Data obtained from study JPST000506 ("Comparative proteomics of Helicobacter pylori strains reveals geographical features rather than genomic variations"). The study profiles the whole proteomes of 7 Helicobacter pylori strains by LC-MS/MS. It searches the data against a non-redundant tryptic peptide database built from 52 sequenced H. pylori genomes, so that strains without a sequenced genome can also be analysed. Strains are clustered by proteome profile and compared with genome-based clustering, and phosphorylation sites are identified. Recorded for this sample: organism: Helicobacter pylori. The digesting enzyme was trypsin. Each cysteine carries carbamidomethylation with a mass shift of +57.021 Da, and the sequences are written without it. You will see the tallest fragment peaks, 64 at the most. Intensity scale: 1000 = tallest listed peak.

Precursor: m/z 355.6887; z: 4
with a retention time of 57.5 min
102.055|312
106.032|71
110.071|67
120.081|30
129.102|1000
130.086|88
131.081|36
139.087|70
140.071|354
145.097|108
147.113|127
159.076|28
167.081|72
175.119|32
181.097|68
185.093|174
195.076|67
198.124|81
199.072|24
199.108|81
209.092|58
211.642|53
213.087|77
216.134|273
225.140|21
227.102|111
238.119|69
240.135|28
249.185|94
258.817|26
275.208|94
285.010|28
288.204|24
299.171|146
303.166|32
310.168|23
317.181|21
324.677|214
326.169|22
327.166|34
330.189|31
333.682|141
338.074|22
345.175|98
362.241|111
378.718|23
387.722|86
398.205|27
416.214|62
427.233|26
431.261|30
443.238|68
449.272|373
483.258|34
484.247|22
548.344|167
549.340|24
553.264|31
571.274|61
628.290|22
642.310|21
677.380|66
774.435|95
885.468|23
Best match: ETASKEPEVSSKK
Match confidence: almost certain
Calculated mass: 1418.7253 Da; Precursor error: +0.3 ppm; Explained intensity: 56%; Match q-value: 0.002; Species: Helicobacter pylori; Precursor neutral mass: 1418.726 Da
Peak labels: y1-H2O = 129.102; y4 = 449.272; a1 = 102.055; y4-H2O++ = 216.134; y5 = 548.344; y1 = 147.113; y3 = 362.241; int. SKE = 345.175; y7 = 774.435; y2 = 275.208; y1-NH3 = 130.086; y7++ = 387.722; b2-H2O = 213.087; y8-H2O++ = 443.238; y6 = 677.380; int. ASKE = 416.214; int. SKE-H2O = 327.166; int. SSK = 303.166; y6-H2O++ = 330.189; y4-H2O = 431.261; y7+++ = 258.817; y7-H2O++ = 378.718; y8-H2O = 885.468; int. PEV = 326.169; b6-H2O = 628.290; y4++ = 225.140